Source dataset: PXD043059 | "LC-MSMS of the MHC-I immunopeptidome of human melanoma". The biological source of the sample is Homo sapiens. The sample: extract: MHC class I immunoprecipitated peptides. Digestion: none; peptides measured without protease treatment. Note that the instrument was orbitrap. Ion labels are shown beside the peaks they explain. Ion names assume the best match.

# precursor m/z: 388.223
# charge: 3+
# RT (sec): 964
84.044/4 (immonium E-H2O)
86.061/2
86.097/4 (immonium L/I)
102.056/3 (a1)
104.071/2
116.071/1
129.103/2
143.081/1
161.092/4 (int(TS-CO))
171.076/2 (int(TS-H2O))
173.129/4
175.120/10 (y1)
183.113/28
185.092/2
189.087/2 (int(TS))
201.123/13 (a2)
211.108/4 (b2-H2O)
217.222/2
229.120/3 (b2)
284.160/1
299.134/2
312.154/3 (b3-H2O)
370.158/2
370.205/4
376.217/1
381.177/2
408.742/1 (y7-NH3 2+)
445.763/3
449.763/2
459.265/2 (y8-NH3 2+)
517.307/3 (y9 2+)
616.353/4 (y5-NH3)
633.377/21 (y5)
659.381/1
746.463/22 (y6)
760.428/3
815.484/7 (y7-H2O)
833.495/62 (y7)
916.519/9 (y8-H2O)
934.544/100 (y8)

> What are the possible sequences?
1. EVTSISSRKR (99%)

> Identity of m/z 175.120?
Peak m/z 175.120 -> y1: the last residue (R), charge 1+.

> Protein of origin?
CREB3 regulatory factor (CREBRF, Q8IUR6), residues 419 to 428.

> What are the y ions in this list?
y1, y5, y6, y7, y8 and y9.